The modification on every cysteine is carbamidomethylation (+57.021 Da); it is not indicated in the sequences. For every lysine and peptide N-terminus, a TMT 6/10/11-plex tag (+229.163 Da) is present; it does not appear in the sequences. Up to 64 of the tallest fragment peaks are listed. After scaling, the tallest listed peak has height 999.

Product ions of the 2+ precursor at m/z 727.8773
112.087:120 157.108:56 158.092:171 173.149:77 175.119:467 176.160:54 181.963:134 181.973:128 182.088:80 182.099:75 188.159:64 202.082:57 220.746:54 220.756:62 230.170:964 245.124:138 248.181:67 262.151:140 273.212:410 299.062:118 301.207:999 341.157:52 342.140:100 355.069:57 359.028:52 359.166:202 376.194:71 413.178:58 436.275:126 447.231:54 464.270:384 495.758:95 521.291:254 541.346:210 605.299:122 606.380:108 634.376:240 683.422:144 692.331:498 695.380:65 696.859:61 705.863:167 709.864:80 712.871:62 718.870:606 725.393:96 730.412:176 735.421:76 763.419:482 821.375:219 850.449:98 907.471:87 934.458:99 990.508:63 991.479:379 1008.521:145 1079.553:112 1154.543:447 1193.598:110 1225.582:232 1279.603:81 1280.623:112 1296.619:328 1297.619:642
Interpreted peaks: y(1) 175.119, y(2) 262.151, y(3) 376.194, y(4) 447.231, y(6) 605.299, y(7) 692.331, y(8) 821.375, y(9) 934.458, y(10) 991.479, y(11) 1154.543, b(1) 301.207, b(2) 464.270, b(3) 521.291, b(4) 634.376, b(5) 763.419, b(6) 850.449, b(7) 907.471, b(8) 1008.521, b(9) 1079.553, b(10) 1193.598, b(11) 1280.623, y(1)-H2O 157.108, y(1)-NH3 158.092, y(2)-NH3 245.124, y(3)-NH3 359.166, b(8)-H2O 990.508, a(1) 273.212, a(2) 436.275, a(4) 606.380, a(5) 735.421, precursor-H2O^2 718.870, int. NS 202.082, imm(R-NH3) 112.087, cleaved tag 230.170
Sequence: AYGLESGTANSR
Match probability: 99%
Explained intensity: 70%
Bonds covered: 11 of 11
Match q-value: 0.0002
Residues the ladder does not order: none

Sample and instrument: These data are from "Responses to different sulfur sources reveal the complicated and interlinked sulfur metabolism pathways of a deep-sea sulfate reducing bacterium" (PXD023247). Sample species: Oceanidesulfovibrio marinus. Sample details: run type: fraction series; strain: CS1; material: cells. The proteins were cleaved with trypsin. Spectra from Q Exactive Plus, fragmentation method HCD.